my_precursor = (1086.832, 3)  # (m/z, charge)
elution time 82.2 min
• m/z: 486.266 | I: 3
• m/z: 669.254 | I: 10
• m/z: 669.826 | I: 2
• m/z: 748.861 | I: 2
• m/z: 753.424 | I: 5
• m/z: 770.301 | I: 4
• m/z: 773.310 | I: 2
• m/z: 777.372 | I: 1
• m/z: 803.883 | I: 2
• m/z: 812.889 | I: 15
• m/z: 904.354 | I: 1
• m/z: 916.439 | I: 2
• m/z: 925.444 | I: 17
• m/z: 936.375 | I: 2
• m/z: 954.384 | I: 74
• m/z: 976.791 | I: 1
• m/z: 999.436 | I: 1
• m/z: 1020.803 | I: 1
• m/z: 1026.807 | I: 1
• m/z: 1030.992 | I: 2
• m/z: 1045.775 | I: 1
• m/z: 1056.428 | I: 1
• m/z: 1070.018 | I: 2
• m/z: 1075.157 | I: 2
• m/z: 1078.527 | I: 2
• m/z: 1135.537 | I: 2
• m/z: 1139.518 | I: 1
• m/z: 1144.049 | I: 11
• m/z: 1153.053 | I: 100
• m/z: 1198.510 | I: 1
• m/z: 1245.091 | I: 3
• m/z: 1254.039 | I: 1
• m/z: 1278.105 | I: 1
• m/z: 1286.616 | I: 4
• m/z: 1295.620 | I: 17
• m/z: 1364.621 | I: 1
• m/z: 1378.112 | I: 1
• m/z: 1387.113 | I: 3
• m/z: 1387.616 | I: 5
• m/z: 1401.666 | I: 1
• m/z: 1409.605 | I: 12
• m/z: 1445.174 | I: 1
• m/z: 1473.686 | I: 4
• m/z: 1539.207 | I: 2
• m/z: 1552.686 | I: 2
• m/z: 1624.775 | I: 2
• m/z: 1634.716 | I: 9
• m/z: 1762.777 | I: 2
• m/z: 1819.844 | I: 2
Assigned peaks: y6 at 669.254; y7 at 770.301; y9 at 954.384; y11 at 1198.510; y13 at 1409.605; y15 at 1634.716; y17 at 1762.777; b4 at 486.266; b7 at 753.424; b13^2 at 669.826; b15^2 at 748.861; b16^2 at 777.372; b17 at 1624.775; b17^2 at 812.889; b19^2 at 925.444; b21^2 at 1030.992; b23^2 at 1153.053; b25^2 at 1245.091; b26^2 at 1295.620; b28^2 at 1401.666; b29^2 at 1445.174; b30^2 at 1473.686; b31^2 at 1539.207; y9-18 at 936.375; b17-18^2 at 803.883; b19-18^2 at 916.439; b22-18^2 at 1078.527; b23-18^2 at 1144.049; b26-18^2 at 1286.616
Proposed sequence: VRTEPGIGPEGNMGTGAPQPNLMPSTPDSGMY [0.90]
Formula: C137H216N38O48S3 | Theoretical neutral mass: 3257.4791 Da | Backbone bonds with an ion: 15 of 31 | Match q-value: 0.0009 | Precursor neutral mass: 3257.474 Da | Residues whose order the peaks leave open: V1-E4, P5-I7, G8-M13, G14-T15, P18-Q19, P20-N21, L22-M23, P24-S25, P27-D28

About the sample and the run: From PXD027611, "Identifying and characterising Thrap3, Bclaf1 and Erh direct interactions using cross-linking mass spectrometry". The sample originates from Mus musculus. Endogenous BAF complex was immunoprecipitated with an anti-Arid1a antibody from mouse embryonic stem cell nuclear extracts and cross-linked on beads with the MS-cleavable cross-linker DSSO to map protein interaction surfaces. Several independent cross-linking experiments were analysed, revealing cross-links among co-purifying Thrap3, Bclaf1 and Erh. The sample: strain: mouse embryonic stem cells; material: nuclear extract; treatment: DSSO cross-linking; extract: anti-ARID1A immunoprecipitation, high-pH reversed-phase fractionated. The proteins underwent trypsin digestion. How were the spectra acquired? On Orbitrap Fusion Lumos, using CID.